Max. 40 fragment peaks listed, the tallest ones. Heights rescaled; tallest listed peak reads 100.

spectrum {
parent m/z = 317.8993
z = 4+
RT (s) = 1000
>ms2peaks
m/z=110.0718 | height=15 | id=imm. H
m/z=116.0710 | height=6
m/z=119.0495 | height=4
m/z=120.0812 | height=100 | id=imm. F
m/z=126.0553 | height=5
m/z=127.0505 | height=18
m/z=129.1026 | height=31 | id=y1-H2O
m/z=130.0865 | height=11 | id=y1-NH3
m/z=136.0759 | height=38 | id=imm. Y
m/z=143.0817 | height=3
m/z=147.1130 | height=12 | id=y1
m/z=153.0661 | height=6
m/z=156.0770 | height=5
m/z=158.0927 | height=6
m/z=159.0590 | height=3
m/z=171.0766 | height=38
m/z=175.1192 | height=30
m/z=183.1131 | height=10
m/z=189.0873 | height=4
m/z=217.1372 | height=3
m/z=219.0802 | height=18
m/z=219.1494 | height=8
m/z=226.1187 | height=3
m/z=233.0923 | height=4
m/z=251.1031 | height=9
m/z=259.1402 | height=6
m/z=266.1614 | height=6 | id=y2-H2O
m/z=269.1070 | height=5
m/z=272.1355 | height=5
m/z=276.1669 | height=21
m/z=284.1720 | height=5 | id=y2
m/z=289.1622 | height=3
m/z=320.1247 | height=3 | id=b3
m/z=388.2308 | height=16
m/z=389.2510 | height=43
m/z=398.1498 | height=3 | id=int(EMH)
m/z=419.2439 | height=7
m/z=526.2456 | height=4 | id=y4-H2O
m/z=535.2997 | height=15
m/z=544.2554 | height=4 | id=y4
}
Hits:
1) FGDYNKEMHK | 90%
Chemical formula: C56H81N15O17S; Theoretical neutral mass: 1267.5656 Da; Precursor mass error: +2.0 ppm; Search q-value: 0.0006; Protein: Ezrin (Ezr, P26040); Position in protein: 134-143; Protein's organism: Mus musculus

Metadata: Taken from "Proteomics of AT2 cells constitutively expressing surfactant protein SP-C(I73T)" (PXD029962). Origin (species): Mus musculus. Experimental condition: strain: C57BL/6J; material: isolated lung alveolar type 2 cells; genotype: Sftpc I73T knock-in (I73T/CreERT). The enzyme used for digestion was trypsin. Acquisition: HCD on Q Exactive HF.